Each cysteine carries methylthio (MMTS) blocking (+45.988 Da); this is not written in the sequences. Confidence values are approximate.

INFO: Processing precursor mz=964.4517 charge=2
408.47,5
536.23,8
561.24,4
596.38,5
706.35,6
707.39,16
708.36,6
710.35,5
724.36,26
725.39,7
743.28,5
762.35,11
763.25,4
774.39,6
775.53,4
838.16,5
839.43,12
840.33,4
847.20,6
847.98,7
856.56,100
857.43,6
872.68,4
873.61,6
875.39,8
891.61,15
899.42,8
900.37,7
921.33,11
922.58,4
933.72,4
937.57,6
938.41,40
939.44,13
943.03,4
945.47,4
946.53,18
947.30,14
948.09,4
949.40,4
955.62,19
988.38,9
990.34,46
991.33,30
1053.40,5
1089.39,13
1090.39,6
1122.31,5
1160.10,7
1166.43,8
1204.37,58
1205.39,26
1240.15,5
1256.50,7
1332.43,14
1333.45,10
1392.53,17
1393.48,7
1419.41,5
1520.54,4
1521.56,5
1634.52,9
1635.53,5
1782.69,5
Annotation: b4 = 536.23; y5 = 596.38; y6-H2O = 706.35; y6-NH3 = 707.39; y6-NH3 13C = 708.36; y6 = 724.36; y6 13C = 725.39; b6 = 762.35; b6 13C = 763.25; y7 = 839.43; y7 13C = 840.33; y14^2 = 856.56; b7 = 875.39; b15^2 = 891.61; y8-NH3 or y15^2 = 921.33; y8 = 938.41; y8 13C = 939.44; p-H2O^2 = 955.62; b8 = 990.34; b8 13C = 991.33; y9 = 1053.40; b9 = 1089.39; b9 13C = 1090.39; y10 = 1166.43; b10 = 1204.37; b10 13C = 1205.39; b11 = 1332.43; b11 13C = 1333.45; y12 = 1392.53; y12 13C = 1393.48; b12 = 1419.41; b13 = 1520.54; b13 13C = 1521.56; b14 = 1634.52; b14 13C = 1635.53
Likeliest peptide: SEYRPELDVDQSTNFK
Assignment confidence: high, 99%
PTMs: none
Chemical formula: C83H126N22O31
Monoisotopic mass: 1926.8959 Da
Error: -3.7 ppm
Backbone bonds with an ion: 12 of 15
Protein: xylose isomerase (BEMITA_LOCUS10779, A0A9P0F4Z8)
Organism: Bemisia tabaci

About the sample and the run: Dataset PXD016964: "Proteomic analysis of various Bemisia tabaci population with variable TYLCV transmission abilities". Species of origin: Bemisia tabaci. The sample: material: whole adult insects; medium: cotton seedlings. Digestion was done with trypsin. Instrument used: LTQ Orbitrap Velos. Fragment masses are of low resolution, good to about 0.5 m/z.